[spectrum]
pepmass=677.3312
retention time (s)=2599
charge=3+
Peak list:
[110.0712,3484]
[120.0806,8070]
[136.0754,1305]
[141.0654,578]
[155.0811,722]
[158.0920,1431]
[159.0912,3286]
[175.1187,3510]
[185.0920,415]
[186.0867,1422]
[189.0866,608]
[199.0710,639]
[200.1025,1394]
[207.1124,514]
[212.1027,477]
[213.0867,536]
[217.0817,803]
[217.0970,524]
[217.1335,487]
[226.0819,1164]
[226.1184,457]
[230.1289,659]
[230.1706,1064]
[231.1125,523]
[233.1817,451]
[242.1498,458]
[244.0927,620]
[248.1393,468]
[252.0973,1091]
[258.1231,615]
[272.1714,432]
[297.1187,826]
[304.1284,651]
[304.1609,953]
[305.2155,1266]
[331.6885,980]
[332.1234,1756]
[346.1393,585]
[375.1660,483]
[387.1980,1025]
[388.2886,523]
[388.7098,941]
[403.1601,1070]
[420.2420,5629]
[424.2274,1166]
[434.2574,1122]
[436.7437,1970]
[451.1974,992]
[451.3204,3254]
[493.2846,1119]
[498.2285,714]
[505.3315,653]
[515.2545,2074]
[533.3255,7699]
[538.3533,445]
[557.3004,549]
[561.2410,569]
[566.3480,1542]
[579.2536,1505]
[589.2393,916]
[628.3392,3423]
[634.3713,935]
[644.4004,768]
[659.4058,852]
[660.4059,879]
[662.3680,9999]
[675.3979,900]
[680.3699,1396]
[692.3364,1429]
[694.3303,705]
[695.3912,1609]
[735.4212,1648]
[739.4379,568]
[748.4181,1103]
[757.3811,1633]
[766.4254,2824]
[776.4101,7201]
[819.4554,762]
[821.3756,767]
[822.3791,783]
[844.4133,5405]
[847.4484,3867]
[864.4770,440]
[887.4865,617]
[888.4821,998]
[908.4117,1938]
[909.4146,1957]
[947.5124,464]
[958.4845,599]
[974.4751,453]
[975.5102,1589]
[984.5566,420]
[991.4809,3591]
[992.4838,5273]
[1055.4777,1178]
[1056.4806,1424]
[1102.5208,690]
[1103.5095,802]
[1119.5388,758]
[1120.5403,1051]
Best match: [TMTpro]-DLENAQFSEIQM[Oxidation]ER (prob. 0.99)
Modifications: a TMTpro tag on the N-terminus and oxidation on M12; Formula: C79[13C]7H137N21[15N]2O31S; Monoisotopic mass: 2028.9747 Da; Explained intensity: 57%; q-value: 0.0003; Protein match: Thiol S-methyltransferase TMT1B (TMT1B, Q6UX53); Residues: 211-224; Protein's organism: Homo sapiens; Measured neutral mass: 2028.972 Da
Annotation:
120.0806: Imm-F
158.0920: y1-NH3
175.1187: y1
217.0970: y3-H2O 2+
304.1609: y2
305.2155: whole tag
387.1980: y3-CH4SO
420.2420: b1
451.1974: y3
505.3315: a2
515.2545: y4-CH4SO
533.3255: b2
561.2410: y4-H2O
579.2536: y4
628.3392: y5-CH4SO
634.3713: a3
662.3680: b3
692.3364: y5
748.4181: a4
757.3811: y6-CH4SO
776.4101: b4
819.4554: a5
821.3756: y6
822.3791: y6 M+1
844.4133: y7-CH4SO
847.4484: b5
908.4117: y7
909.4146: y7 M+1
947.5124: a6
958.4845: b6-NH3
975.5102: b6
991.4809: y8-CH4SO
1055.4777: y8
1056.4806: y8 M+1
1119.5388: y9-CH4SO
1120.5403: y9-CH4SO M+1

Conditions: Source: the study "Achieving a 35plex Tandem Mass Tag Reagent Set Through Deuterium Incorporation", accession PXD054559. organism=Homo sapiens. The sample: material: cells. Peptides were produced with trypsin as the protease. Fragment ions were generated by HCD.